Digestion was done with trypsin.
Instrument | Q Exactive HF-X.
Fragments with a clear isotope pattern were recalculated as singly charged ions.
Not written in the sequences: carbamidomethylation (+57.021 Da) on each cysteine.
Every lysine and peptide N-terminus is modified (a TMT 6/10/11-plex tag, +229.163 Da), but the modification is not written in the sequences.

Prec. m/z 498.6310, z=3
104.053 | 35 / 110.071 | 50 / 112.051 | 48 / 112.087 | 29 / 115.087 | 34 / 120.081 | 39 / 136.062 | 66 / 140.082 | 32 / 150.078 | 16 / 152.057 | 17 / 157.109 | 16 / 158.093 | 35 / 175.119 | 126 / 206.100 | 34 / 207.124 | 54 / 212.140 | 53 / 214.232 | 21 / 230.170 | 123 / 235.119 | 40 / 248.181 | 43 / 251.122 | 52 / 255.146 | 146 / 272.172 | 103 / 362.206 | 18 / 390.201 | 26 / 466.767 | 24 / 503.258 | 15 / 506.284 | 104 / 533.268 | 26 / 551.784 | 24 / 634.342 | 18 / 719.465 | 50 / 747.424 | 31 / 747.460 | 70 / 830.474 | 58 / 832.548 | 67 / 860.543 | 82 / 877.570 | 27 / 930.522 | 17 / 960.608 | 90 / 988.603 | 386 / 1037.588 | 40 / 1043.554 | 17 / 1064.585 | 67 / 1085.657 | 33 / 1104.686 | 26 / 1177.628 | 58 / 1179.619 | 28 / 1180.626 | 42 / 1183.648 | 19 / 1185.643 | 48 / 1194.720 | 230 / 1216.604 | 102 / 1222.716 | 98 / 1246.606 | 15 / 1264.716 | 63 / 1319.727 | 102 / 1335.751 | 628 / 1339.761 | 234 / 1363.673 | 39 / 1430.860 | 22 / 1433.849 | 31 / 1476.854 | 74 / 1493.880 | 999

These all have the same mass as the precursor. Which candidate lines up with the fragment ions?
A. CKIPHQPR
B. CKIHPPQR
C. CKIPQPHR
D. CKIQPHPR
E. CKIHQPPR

Chosen: D (CKIQPHPR).

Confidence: confident, 99%
Ions assigned: 175.119 (y1 +R); 272.172 (y2 +P); 506.284 (y4 +PH); 634.342 (y5 +Q); 747.424 (y6 +I); 1104.686 (y7 +K); 390.201 (b1 +C); 747.460 (b2 +K); 860.543 (b3 +I); 988.603 (b4 +Q); 1085.657 (b5 +P); 1222.716 (b6 +H); 157.109 (y1-H2O); 158.093 (y1-NH3); 255.146 (y2-NH3); 362.206 (a1); 719.465 (a2); 832.548 (a3); 960.608 (a4); 1194.720 (a6); 1493.880 (precursor); 110.071 (Imm-H); 112.087 (Imm-R-NH3); 230.170 (cleaved tag)